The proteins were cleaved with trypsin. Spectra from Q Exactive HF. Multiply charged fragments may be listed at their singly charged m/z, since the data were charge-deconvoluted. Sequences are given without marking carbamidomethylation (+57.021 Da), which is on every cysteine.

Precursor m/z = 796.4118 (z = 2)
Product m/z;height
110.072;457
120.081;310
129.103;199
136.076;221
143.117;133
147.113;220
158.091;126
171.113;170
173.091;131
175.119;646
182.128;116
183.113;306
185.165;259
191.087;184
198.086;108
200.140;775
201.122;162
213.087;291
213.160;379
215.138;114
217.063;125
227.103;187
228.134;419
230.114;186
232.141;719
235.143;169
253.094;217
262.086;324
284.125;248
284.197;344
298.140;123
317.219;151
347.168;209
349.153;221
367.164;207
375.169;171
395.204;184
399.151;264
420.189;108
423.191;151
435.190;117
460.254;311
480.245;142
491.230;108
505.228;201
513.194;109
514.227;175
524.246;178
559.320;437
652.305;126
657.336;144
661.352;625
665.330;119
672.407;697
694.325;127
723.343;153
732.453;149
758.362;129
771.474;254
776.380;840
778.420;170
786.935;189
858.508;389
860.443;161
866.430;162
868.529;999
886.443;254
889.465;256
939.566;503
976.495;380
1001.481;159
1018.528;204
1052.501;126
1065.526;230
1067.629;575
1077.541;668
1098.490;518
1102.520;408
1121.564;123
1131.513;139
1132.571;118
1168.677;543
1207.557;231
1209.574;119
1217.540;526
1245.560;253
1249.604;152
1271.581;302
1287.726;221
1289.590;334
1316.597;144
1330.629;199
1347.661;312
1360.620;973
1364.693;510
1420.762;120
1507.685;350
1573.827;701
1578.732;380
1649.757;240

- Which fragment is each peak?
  {"147.113": "y1+ +K", "317.219": "y3+ +GL", "661.352": "y7+", "776.380": "y8+ +N(deam)", "889.465": "y9+ +L", "976.495": "y10+ +S", "1077.541": "y11+ +T", "1364.693": "y14+ +SSL", "228.134": "b2+ +QV", "129.103": "y1-H2O+", "758.362": "y8-H2O+", "1347.661": "y14-NH3+", "298.140": "b3-NH3+", "200.140": "a2+"}

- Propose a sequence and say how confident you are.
  - QVSSLTSLN(deam)GGTEGLK - 0.99